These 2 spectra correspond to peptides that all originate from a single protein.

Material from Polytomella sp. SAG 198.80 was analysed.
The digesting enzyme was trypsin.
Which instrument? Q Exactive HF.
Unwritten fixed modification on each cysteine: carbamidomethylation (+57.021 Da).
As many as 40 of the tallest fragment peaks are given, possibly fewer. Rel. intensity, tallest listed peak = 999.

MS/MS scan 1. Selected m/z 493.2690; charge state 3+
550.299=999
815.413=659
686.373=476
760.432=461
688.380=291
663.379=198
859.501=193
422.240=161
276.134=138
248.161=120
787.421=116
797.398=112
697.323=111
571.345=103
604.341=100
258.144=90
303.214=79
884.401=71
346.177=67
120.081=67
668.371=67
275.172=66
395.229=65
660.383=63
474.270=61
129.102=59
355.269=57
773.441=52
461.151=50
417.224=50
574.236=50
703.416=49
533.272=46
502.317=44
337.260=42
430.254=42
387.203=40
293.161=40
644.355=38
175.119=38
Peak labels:
550.299: y5
815.413: b7
686.373: b6
663.379: y6
422.240: y3
276.134: int FQ
787.421: a7
797.398: b7-H2O
571.345: b5
258.144: y2-NH3
120.081: imm F
668.371: b6-H2O
275.172: y2
129.102: y1-H2O
355.269: b3
461.151: int TDDE
533.272: y5-NH3
337.260: b3-H2O
Sequence: KLLTDDEIGAFQK, high

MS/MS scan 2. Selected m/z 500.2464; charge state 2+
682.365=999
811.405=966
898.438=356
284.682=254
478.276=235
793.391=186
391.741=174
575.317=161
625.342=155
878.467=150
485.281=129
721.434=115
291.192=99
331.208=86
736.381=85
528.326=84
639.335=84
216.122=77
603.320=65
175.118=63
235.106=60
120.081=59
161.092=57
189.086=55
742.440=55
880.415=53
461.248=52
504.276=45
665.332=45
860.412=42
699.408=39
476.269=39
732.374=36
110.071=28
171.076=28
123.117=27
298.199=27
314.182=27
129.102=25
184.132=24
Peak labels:
682.365: y6
811.405: y7
898.438: y8
478.276: y4
793.391: y7-H2O
625.342: y5
331.208: y3
175.118: y1
120.081: imm F
161.092: a2
189.086: b2
461.248: y4-NH3
665.332: y6-NH3
171.076: b2-H2O
314.182: y3-NH3
Sequence: TSEGFFGVR, high

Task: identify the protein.
Isocitrate lyase (PPAR00522_LOCUS6381, A0A7S0YDB3, Polytomella parva).

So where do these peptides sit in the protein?
TSEGFFGVR (16-24), KLLTDDEIGAFQK (84-96).

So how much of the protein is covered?
They cover 22 of 186 residues (12%).